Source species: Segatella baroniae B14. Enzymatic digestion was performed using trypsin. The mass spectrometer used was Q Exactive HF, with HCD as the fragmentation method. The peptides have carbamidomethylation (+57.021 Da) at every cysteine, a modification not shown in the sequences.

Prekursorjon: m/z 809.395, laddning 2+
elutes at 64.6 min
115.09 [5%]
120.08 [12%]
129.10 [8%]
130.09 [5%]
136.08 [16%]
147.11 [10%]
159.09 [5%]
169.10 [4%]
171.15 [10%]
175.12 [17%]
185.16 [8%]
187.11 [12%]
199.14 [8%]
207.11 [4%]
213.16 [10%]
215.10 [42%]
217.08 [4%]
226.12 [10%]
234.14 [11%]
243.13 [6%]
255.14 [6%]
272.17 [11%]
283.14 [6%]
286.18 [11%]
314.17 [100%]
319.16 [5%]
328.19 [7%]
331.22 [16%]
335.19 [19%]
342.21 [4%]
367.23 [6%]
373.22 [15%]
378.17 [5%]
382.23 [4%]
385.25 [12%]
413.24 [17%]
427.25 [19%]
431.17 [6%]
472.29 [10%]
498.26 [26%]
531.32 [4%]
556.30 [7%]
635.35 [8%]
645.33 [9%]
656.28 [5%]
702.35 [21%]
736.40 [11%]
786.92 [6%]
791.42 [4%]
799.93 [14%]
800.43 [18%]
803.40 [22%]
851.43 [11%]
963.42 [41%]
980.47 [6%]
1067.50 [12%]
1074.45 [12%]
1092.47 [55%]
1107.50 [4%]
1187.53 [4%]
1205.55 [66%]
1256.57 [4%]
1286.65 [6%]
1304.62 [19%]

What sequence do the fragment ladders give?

Converting the precursor at m/z 809.395 (2+) to neutral mass gives 1616.775 Da.

y series, read from the C-terminus, beginning at water plus a proton (19.018):
y1 147.11: +128.09 = K
y2 234.14: +87.03 = S
y3 335.19: +101.05 = T
y4 498.26: +163.07 = Y
y5 645.33: +147.07 = F
y6 702.35: +57.02 = G
y7 803.40: +101.05 = T
y8 963.42: +160.02 = C(+57.02)
y9 1092.47: +129.05 = E
y10 1205.55: +113.08 = L/I
y11 1304.62: +99.07 = V
MH+ exceeds the last y ion by 313.16, corresponding to a gap, not read here

b-ion ladder, read starting at the N-terminus, from a single proton (1.007):
b2 215.10: +214.09 = a gap consistent with D + V
b3 314.17: +99.07 = V
b4 413.24: +99.07 = V

Combined: {214.09}VVLECTGFYTSK. These steps give only the mass of each gap. L = Leu or Ile.

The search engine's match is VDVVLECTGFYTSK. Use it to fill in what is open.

214.09 Da is VD, whose residues add up to 214.095.
The whole peptide comes to 1616.776 Da, against 1616.775 measured.

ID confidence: 0.99
Interpreted peaks: y1 = 147.11, y2 = 234.14, y3 = 335.19, y4 = 498.26, y5 = 645.33, y6 = 702.35, y7 = 803.40, y8 = 963.42, y9 = 1092.47, y10 = 1205.55, y11 = 1304.62, b2 = 215.10, b3 = 314.17, b4 = 413.24, y1-H2O = 129.10, y1-NH3 = 130.09, y9-H2O = 1074.45, y10-H2O = 1187.53, a2 = 187.11, a3 = 286.18, a4 = 385.25, int VV-CO = 171.15, int VL-CO = 185.16, int VV = 199.14, int VL = 213.16, int LE = 243.13, int DVVL = 427.25, F immonium = 120.08, Y immonium = 136.08